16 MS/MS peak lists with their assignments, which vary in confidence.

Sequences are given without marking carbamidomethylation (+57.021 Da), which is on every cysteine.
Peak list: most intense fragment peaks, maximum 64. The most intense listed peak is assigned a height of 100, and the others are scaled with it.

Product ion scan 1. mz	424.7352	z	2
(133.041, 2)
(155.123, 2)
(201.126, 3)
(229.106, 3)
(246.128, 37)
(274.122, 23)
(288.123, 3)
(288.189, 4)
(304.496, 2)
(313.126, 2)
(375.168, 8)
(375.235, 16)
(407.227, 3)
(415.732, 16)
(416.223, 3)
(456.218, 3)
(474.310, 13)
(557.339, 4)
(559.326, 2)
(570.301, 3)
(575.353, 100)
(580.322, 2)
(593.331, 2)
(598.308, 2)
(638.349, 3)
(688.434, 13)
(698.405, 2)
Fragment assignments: 375.235: y3; 474.310: y4; 575.353: y5; 688.434: y6; 274.122: b2; 375.168: b3; 557.339: y5-18; 133.041: a1; 246.128: a2; 415.732: precursor-18^2; 416.223: precursor-17^2
Candidate: CLTVSIR
Est. probability: 0.80
Close rivals: anything else [0.20]

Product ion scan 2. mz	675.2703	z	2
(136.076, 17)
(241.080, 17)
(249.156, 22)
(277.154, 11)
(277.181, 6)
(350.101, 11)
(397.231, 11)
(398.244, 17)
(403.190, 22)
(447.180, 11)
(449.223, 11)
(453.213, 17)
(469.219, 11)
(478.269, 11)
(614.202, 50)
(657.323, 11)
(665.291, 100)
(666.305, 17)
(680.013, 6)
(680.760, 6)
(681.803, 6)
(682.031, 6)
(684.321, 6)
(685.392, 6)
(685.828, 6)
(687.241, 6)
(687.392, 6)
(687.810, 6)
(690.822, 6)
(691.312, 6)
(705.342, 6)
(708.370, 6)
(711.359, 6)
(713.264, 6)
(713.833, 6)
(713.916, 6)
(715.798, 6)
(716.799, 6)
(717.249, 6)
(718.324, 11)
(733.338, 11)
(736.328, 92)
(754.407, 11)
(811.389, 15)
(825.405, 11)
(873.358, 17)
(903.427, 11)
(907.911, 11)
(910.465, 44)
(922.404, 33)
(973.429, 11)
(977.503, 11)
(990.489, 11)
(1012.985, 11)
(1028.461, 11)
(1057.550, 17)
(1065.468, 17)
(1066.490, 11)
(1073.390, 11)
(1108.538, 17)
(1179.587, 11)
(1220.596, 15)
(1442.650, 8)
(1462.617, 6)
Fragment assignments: no assignments
Candidate: no peptide assigned

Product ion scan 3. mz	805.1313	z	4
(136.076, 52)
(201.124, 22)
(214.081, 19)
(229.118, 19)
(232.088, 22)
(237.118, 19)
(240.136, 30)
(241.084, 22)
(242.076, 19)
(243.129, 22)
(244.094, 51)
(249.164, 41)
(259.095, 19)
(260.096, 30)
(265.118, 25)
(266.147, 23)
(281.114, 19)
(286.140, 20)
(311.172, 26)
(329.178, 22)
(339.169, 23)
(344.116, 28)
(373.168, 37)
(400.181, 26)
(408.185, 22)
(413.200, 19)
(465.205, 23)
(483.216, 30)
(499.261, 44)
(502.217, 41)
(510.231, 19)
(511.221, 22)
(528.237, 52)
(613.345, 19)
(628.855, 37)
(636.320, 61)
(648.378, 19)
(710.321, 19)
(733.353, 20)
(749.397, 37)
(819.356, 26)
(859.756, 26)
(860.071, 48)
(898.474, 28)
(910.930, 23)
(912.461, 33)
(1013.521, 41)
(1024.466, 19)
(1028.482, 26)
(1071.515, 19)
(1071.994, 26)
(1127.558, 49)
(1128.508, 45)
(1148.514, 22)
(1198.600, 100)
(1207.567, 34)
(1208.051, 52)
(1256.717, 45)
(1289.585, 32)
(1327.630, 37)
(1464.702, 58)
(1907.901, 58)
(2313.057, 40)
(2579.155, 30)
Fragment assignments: no assignments
Candidate: unknown

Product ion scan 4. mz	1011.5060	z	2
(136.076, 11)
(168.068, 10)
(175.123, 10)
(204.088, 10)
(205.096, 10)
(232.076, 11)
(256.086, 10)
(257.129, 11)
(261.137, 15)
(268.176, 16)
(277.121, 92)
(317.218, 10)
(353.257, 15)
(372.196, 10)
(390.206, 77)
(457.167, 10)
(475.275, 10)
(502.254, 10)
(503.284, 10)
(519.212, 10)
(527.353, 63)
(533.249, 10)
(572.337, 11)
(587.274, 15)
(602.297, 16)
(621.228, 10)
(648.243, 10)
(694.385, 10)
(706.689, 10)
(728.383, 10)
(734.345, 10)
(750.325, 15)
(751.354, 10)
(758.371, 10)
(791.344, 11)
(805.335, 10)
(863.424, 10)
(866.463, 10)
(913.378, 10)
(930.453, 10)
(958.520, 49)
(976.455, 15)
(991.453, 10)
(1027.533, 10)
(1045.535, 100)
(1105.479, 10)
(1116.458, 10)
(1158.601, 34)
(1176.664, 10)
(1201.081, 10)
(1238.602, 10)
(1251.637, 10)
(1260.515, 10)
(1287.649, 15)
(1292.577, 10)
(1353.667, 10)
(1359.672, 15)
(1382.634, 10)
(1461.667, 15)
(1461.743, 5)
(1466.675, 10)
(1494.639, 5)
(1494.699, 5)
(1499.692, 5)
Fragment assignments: no assignments
Candidate: not identified

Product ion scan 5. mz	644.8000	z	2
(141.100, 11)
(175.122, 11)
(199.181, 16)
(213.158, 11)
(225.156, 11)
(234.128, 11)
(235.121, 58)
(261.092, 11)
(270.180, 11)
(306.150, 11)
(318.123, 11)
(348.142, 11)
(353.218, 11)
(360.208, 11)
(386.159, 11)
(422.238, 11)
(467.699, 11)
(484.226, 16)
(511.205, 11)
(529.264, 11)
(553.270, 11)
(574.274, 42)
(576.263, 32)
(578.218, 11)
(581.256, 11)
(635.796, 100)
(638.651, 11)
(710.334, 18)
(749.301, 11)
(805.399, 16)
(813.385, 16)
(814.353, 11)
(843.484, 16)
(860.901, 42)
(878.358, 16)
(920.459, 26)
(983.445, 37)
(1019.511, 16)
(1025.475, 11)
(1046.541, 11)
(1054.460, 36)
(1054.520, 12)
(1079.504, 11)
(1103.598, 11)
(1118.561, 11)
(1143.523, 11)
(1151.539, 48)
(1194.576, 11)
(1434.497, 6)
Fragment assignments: 175.122: y1; 710.334: y5; 983.445: y7; 1054.460: y8; 1151.539: y9; 576.263: y9^2; 235.121: b2; 306.150: b3; 318.123: y2-17; 635.796: precursor-18^2
Candidate: HPALCEVFCR
Est. probability: 0.60
Close rivals: anything else [0.40]

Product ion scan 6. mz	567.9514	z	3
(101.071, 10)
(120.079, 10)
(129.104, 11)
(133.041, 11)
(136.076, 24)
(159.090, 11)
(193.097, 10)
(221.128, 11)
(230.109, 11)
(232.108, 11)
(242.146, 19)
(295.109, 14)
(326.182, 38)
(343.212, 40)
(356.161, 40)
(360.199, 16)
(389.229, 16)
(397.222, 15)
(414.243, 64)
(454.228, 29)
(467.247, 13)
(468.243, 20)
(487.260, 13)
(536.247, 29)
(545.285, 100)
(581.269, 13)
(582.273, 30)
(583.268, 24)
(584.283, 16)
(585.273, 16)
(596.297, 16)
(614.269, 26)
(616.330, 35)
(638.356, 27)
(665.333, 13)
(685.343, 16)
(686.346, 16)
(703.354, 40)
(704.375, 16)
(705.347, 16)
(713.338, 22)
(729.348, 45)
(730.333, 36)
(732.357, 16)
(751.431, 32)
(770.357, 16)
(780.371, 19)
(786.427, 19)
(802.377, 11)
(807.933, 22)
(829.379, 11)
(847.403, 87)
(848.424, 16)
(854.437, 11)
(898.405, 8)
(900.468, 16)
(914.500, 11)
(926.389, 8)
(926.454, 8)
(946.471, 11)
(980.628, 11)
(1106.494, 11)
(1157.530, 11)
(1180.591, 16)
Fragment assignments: no assignments
Candidate: not identified

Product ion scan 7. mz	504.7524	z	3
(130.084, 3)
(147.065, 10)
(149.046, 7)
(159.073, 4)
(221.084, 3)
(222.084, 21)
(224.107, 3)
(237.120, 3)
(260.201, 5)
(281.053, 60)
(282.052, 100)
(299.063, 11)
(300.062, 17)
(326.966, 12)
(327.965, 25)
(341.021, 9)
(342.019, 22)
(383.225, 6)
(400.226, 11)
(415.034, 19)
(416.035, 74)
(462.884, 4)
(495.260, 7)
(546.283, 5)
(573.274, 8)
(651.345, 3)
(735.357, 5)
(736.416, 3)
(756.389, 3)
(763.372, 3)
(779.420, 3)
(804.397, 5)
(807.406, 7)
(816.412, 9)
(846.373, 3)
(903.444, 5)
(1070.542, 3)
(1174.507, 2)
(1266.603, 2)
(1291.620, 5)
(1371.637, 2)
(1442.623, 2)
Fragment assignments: no assignments
Candidate: unknown

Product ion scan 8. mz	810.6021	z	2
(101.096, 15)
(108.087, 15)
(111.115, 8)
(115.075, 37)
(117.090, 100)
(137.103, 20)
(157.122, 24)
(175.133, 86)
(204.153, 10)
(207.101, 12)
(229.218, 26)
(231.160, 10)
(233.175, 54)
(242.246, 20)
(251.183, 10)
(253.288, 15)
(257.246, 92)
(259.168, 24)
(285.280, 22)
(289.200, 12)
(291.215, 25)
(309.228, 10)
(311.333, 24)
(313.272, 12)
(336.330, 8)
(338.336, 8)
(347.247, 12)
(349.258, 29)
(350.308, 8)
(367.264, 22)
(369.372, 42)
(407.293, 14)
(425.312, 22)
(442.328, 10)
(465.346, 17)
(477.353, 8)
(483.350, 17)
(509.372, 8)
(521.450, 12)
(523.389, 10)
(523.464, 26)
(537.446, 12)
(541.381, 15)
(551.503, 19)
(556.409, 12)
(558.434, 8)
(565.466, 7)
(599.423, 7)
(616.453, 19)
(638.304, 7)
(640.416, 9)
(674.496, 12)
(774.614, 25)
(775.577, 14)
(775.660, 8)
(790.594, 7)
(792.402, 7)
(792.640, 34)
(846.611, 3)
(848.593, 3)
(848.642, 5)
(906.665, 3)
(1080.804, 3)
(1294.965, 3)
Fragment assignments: no assignments
Candidate: unidentified

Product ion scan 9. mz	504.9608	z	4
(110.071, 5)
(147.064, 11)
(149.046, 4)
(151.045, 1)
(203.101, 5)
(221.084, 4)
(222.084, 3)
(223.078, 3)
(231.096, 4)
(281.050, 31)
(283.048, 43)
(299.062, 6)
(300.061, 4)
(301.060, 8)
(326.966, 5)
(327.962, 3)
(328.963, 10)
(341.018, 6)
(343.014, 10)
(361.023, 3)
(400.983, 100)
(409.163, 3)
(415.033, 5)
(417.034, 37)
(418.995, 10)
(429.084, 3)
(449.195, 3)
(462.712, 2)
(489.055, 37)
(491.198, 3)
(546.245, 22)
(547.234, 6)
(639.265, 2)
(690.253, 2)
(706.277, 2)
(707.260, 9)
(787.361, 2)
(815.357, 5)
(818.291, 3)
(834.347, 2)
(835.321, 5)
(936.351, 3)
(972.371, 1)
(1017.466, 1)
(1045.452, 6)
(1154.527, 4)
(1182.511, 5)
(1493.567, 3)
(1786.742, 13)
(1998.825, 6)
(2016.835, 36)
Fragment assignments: no assignments
Candidate: no confident match

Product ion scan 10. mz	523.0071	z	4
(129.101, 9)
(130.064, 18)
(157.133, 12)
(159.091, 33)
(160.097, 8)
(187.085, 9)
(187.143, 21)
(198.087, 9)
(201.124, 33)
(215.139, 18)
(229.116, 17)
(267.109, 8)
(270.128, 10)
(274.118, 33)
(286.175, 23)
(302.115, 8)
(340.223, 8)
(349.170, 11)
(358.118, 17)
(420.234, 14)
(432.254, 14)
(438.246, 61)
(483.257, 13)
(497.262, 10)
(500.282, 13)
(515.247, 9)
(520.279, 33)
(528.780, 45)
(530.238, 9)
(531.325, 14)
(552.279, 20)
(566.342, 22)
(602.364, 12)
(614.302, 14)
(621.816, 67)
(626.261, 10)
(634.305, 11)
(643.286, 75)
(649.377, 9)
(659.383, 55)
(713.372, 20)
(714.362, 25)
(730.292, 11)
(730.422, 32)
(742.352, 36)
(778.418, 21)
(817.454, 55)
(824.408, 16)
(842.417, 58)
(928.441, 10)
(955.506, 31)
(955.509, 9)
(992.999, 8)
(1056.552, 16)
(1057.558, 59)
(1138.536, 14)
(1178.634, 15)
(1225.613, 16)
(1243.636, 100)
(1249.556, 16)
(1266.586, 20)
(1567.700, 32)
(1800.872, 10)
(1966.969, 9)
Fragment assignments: no assignments
Candidate: unknown

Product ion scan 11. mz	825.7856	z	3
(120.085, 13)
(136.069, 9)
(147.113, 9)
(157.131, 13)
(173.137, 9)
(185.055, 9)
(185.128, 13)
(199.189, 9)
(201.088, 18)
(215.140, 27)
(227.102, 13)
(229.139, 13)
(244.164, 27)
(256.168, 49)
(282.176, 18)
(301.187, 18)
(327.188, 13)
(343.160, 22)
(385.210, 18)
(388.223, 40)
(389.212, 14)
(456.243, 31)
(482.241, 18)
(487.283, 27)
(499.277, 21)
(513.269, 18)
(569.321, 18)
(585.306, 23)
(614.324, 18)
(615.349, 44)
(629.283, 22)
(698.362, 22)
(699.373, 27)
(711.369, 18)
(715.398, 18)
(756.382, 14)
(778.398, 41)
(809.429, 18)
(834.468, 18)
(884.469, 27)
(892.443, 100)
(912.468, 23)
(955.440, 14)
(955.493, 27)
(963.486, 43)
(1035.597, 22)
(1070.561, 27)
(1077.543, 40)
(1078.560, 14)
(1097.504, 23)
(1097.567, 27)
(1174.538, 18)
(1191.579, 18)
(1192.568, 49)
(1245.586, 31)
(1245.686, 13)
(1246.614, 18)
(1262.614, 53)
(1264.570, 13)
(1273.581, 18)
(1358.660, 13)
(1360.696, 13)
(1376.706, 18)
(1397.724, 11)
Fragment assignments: no assignments
Candidate: unassigned

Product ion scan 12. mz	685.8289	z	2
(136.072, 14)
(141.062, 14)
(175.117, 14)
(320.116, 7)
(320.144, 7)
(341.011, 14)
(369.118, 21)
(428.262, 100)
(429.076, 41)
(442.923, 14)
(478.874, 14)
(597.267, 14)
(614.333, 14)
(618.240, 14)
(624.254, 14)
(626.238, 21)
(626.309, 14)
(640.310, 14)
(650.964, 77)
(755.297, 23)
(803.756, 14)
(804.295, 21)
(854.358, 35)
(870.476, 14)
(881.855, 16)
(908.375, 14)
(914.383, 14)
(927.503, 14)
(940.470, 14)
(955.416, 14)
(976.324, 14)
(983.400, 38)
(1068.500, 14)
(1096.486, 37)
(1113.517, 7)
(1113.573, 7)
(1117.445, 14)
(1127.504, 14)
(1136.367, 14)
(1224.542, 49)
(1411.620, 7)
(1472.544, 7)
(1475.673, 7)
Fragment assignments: no assignments
Candidate: unknown

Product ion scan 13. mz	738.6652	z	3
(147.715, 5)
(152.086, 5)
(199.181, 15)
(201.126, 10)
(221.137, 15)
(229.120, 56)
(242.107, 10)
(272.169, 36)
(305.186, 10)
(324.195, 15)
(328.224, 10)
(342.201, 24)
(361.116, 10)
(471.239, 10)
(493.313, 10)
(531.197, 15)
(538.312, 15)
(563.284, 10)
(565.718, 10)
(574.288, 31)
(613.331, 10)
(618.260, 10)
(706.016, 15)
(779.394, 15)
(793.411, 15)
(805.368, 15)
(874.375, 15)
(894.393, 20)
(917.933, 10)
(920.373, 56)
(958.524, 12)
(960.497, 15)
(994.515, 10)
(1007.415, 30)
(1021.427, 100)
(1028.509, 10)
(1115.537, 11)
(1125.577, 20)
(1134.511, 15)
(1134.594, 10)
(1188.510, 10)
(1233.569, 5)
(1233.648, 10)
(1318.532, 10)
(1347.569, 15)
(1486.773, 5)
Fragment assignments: no assignments
Candidate: not identified

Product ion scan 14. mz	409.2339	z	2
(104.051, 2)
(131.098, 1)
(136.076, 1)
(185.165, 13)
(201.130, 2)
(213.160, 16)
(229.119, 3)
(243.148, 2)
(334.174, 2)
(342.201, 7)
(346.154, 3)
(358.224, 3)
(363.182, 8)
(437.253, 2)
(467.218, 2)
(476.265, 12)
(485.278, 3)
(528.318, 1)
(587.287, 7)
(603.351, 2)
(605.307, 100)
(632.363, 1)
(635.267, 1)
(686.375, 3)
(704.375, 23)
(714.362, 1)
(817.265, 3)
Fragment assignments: 363.182: y3; 476.265: y4; 605.307: y5; 704.375: y6; 213.160: b2; 342.201: b3; 346.154: y3-17; 185.165: a2; 229.119: int. VE; 104.051: immonium M
Candidate: IVELMGR
Est. probability: 0.80
Close rivals: anything else [0.20]

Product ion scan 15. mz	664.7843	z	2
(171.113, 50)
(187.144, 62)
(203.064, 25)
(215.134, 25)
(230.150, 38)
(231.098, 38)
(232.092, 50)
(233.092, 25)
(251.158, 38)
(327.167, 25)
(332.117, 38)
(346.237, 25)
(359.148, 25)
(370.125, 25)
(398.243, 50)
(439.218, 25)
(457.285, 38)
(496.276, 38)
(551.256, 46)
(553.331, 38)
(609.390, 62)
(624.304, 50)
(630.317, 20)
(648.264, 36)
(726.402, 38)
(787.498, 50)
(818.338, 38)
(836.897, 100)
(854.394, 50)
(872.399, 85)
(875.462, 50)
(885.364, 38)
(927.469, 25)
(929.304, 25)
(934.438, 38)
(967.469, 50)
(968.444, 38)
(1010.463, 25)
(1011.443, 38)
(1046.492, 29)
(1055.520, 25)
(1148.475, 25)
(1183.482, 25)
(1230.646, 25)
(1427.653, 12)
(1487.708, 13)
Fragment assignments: no assignments
Candidate: no peptide assigned

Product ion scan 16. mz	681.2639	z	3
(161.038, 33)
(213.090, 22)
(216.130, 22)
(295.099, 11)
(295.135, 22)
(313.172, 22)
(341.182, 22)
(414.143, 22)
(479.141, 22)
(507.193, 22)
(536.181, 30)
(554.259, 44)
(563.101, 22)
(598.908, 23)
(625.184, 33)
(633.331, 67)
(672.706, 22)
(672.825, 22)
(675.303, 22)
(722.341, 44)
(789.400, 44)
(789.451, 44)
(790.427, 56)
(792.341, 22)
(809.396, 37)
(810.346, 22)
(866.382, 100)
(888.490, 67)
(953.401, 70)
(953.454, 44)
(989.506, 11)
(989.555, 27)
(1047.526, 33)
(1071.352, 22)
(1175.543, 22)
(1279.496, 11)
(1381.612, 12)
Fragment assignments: no assignments
Candidate: none found

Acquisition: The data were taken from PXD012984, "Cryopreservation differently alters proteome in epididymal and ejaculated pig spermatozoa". The analysed material came from Sus scrofa domesticus. Conditions of this sample: material: spermatozoa. Proteolysis: trypsin. Spectra were acquired on TripleTOF 5600.